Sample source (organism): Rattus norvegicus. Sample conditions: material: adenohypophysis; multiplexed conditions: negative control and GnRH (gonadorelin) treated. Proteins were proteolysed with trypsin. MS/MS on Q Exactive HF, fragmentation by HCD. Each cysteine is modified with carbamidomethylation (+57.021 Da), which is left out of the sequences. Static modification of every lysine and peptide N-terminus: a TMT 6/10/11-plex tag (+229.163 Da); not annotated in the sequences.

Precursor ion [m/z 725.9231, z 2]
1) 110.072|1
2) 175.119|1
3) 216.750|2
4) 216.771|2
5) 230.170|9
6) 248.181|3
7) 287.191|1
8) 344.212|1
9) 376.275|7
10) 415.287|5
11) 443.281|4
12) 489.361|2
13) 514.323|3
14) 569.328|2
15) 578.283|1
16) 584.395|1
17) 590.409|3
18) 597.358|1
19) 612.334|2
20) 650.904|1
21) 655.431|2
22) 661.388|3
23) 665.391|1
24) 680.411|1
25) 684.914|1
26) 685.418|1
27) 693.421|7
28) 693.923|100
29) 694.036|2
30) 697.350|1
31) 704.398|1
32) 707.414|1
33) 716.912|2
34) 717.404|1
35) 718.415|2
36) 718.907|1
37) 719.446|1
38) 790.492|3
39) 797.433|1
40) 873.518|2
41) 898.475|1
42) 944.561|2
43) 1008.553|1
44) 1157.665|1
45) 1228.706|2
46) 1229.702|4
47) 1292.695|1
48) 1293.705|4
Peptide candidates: {"GGVAM(ox)AETLK": "near certain, 99%"}
Modifications: oxidation on M5
Mass error: +3.4 ppm
Matched intensity: 73%
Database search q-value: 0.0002
Observed mass: 1449.832 Da
Interpreted peaks:
prec-64^2+	693.923
tag ion	230.170
y1	376.275
a3	415.287
b3	443.281
y3	590.409
b4	514.323
y5	790.492
prec-18^2+	716.912
y7-64	944.561
y2	489.361
y6-64	873.518
y4	719.446
b7-64	797.433
prec-17^2+	717.404
b5-64	597.358
y7	1008.553
b2	344.212
b1	287.191